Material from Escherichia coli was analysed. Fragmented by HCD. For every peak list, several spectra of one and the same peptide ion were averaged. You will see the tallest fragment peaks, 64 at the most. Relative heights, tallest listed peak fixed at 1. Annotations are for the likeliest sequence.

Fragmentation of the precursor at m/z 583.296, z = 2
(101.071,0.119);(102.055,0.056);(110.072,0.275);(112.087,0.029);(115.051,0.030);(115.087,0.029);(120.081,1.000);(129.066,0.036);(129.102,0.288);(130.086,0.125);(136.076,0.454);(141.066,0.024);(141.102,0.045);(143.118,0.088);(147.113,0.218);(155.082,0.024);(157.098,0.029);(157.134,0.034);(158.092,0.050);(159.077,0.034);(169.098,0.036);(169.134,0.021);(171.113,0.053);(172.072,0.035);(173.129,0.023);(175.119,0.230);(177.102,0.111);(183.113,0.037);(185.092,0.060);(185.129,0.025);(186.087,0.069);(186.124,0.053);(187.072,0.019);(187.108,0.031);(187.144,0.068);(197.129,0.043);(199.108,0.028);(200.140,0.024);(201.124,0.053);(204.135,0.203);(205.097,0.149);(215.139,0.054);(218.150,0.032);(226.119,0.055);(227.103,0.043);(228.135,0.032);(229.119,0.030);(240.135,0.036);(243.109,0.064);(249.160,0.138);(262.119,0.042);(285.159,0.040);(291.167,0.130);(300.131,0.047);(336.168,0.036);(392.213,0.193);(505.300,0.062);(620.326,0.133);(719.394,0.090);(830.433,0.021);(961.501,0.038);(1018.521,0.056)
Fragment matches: 101.071 = immonium Q | 115.051 = internal GG | 120.081 = immonium F | 129.102 = y1-H2O+ | 130.086 = y1-NH3+ | 147.113 = y1+ | 158.092 = internal GQ-CO | 172.072 = internal GGG | 177.102 = a2+ | 186.087 = internal GQ | 186.124 = y2-H2O+ | 187.108 = y2-NH3+ | 187.144 = internal IT-CO | 197.129 = internal IT-H2O | 200.140 = internal QV-CO | 201.124 = internal DI-CO | 204.135 = y2+ | 205.097 = b2+ | 215.139 = internal IT | 228.135 = internal QV | 229.119 = internal DI | 243.109 = internal GGQ | 262.119 = b3+ | 285.159 = internal GQV | 291.167 = y3+ | 300.131 = internal GGGQ | 392.213 = y4+ | 505.300 = y5+ | 620.326 = y6+ | 719.394 = y7+ | 830.433 = y8-NH3+ | 961.501 = y10+ | 1018.521 = y11+
Shortlist:
1. FGGGQVDITSGK: almost certain
Modified residues: none; Chemical formula: C50H80N14O18; Share of listed intensity explained: 65%; Organism: Escherichia coli